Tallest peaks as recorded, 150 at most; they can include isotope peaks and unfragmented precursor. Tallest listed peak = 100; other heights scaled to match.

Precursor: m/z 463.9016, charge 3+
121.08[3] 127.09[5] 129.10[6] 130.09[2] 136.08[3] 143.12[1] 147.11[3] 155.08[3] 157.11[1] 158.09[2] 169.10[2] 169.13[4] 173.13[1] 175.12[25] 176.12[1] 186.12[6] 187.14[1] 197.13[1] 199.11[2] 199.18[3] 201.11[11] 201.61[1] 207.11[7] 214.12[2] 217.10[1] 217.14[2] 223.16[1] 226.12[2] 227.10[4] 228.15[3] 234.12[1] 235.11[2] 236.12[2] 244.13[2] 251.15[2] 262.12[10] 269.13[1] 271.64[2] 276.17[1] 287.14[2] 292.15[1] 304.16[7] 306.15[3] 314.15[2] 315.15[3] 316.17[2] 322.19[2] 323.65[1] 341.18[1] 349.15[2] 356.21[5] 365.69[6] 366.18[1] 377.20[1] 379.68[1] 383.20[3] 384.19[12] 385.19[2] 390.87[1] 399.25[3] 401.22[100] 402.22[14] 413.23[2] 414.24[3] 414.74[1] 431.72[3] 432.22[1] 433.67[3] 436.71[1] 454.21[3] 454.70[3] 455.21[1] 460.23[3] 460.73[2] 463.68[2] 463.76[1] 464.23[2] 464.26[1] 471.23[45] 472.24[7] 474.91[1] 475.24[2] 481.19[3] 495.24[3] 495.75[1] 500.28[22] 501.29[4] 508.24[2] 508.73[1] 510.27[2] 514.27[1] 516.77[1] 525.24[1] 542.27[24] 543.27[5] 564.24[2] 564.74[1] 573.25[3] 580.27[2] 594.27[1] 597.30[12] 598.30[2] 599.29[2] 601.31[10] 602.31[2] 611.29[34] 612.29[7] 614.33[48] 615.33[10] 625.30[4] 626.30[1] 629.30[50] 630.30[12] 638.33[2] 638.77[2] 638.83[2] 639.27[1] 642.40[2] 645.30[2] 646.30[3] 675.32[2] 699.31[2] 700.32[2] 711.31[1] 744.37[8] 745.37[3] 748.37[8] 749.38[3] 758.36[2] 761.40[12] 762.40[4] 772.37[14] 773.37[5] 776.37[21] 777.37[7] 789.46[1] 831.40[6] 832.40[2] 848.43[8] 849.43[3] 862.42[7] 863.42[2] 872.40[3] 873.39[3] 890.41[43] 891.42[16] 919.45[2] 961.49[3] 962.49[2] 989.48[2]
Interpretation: RAQDASFNVPER
Est. probability: 99%
Modified residues: none
Monoisotopic mass: 1388.6797 Da
Mass error: +2.4 ppm
Bonds covered: 10 of 11
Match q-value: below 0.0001
Neutral mass: 1388.683 Da
Explained peaks: 157.11: y1-H2O, 158.09: y1-NH3, 169.13: internal VP-CO, 175.12: y1, 176.12: y1 isotope, 186.12: internal NV-CO, 197.13: internal VP, 199.11: internal PE-CO, 201.11: y3++, 201.61: y3++ isotope, 207.11: internal SF-CO, 214.12: internal NV, 217.10: internal SF-H2O, 227.10: internal PE, 228.15: b2, 234.12: internal FN-CO, 235.11: internal SF, 236.12: b4++, 262.12: internal FN, 271.64: b5++, 287.14: y2-NH3, 304.16: y2, 306.15: b6-H2O++, 315.15: b6++, 349.15: internal SFN, 356.21: b3, 379.68: b7-H2O++, 383.20: y3-H2O, 384.19: y3-NH3, 385.19: y3-NH3 isotope, 401.22: y3, 402.22: y3 isotope, 436.71: b8-H2O++, 454.21: b4-NH3, 455.21: b4-NH3 isotope, 471.23: b4, 472.24: b4 isotope, 495.24: b9++, 495.75: b9++ isotope, 500.28: y4, 501.29: y4 isotope, 514.27: a5, 525.24: b5-NH3, 542.27: b5, 543.27: b5 isotope, 597.30: y5-NH3, 598.30: y5-NH3 isotope, 599.29: b11-H2O++, 601.31: a6, 602.31: a6 isotope, 611.29: b6-H2O, 612.29: b6-H2O isotope, 614.33: y5, 615.33: y5 isotope, 629.30: b6, 630.30: b6 isotope, 744.37: y6-NH3, 745.37: y6-NH3 isotope, 748.37: a7, 749.38: a7 isotope, 758.36: b7-H2O, 761.40: y6, 762.40: y6 isotope, 776.37: b7, 777.37: b7 isotope, 831.40: y7-NH3, 832.40: y7-NH3 isotope, 848.43: y7, 849.43: y7 isotope, 862.42: a8, 863.42: a8 isotope, 872.40: b8-H2O, 873.39: b8-NH3, 890.41: b8, 891.42: b8 isotope, 961.49: a9, 962.49: a9 isotope, 989.48: b9

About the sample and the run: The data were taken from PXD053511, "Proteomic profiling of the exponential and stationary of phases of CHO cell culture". The specimen is from Cricetulus griseus. Experimental condition: strain: CHO-K1GS (non-antibody producing); material: cell pellet; medium: CD FortiCHO with 4 mM L-glutamine; treatment: cycloheximide before harvest; dose: 100 µg/ml for 5 min; time: 96 h (exponential phase). The proteins were cleaved with trypsin. MS2 spectra: HCD, acquired on Orbitrap Eclipse.